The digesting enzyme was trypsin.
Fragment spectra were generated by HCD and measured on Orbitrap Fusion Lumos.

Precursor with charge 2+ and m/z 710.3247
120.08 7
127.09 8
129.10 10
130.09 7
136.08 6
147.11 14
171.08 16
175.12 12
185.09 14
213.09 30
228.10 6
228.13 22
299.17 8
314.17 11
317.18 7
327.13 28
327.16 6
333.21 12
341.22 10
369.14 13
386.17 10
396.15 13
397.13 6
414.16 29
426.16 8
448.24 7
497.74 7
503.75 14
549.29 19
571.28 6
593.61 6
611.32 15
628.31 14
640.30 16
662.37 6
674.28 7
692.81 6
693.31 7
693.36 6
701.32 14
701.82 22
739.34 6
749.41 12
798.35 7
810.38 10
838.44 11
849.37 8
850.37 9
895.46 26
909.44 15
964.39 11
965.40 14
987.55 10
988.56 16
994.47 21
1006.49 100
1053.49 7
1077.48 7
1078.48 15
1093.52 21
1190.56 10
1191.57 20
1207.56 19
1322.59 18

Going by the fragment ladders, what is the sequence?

The precursor's neutral mass is 1418.635 Da, given m/z 710.3247 and charge 2+.

Starting from water plus a proton (19.018), the y series reads from the C-terminus:
y1 147.11: +128.09 = K
y3 333.21: +186.10 = perhaps S + V (order unknown)
y4 448.24: +115.03 = D
y5 549.29: +101.05 = T
y6 662.37: +113.08 = L/I
y7 749.41: +87.04 = S
y8 909.44: +160.03 = C(+57.02)
y9 1006.49: +97.05 = P
y10 1093.52: +87.03 = S
y11 1207.56: +114.04 = N
y12 1322.59: +115.03 = D
MH+ exceeds the last y ion by 97.05, corresponding to P

Start at 1.007 (a proton) and follow the b series from the N-terminus:
b2 213.09: +212.08 = perhaps D + P (order unknown)
b3 327.13: +114.04 = N
b4 414.16: +87.03 = S

So far the sequence reads PDNSPC[Carbamidomethyl]SLTD[186.10]K, with masses in place of the unread parts. Read L as L or I.

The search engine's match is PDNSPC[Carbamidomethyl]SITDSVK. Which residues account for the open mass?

SV accounts for the 186.10 gap (calc. 186.100).
The whole peptide comes to 1418.635 Da, against 1418.635 measured.

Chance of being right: 99%
Marked peaks: y1 (147.11) | y3 (333.21) | y4 (448.24) | y5 (549.29) | y6 (662.37) | y7 (749.41) | y8 (909.44) | y9 (1006.49) | y9++ (503.75) | y10 (1093.52) | y11 (1207.56) | y12 (1322.59) | b2 (213.09) | b3 (327.13) | b4 (414.16) | y1-H2O (129.10) | y1-NH3 (130.09) | b4-H2O (396.15) | b4-NH3 (397.13) | a2 (185.09) | a4 (386.17) | p-H2O++ (701.32) | p-NH3++ (701.82) | internal PC[Carbamidomethyl]SITD (674.28)